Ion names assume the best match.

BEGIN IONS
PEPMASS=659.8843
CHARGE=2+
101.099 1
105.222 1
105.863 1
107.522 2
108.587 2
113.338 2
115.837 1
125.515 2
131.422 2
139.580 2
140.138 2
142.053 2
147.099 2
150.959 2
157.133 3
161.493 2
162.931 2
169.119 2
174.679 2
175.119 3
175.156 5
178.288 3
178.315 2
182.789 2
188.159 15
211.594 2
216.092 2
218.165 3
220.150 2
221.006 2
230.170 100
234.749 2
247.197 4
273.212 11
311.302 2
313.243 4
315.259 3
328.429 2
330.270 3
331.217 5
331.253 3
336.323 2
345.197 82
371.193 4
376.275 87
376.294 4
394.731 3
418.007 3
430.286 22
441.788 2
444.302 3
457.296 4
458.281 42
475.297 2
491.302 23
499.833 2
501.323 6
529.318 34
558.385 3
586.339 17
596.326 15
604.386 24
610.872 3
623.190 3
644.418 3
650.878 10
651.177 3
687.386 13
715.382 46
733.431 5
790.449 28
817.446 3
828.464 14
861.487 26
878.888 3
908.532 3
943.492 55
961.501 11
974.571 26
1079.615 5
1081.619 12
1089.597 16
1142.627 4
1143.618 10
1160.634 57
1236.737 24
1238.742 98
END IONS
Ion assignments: 230.17 [tag ion], 345.20 [b1], 371.19 [int LAGE], 376.28 [y1], 430.29 [a2], 458.28 [b2], 491.30 [y2], 501.32 [a3], 529.32 [b3], 586.34 [b4], 604.39 [y3], 650.88 [parent-H2O 2+], 687.39 [a5], 715.38 [b5], 733.43 [y4], 790.45 [y5], 828.46 [b6], 861.49 [y6], 943.49 [b7], 974.57 [y7]
Shortlist: {"[TMT6plex]-DLAGELDK[TMT6plex]": 0.99}
Mods: a TMT 6/10/11-plex tag on the N-terminus and a TMT 6/10/11-plex tag on K8
Theoretical neutral mass: 1317.7546 Da
Error: -0.4 ppm
Matched intensity: 61%
Bonds covered: 7 of 7
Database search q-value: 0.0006
From protein: A-kinase anchor protein 1, mitochondrial (Akap1, O08715)
Protein positions: 289-296
Protein's organism: Mus musculus
Neutral mass: 1317.754 Da

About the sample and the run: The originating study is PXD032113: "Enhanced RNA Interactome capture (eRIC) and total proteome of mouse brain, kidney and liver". Species of origin: Mus musculus. The sample: strain: C57BL/6J; genotype: wild type. The protease used was trypsin. The measurements were made on Orbitrap Fusion Lumos.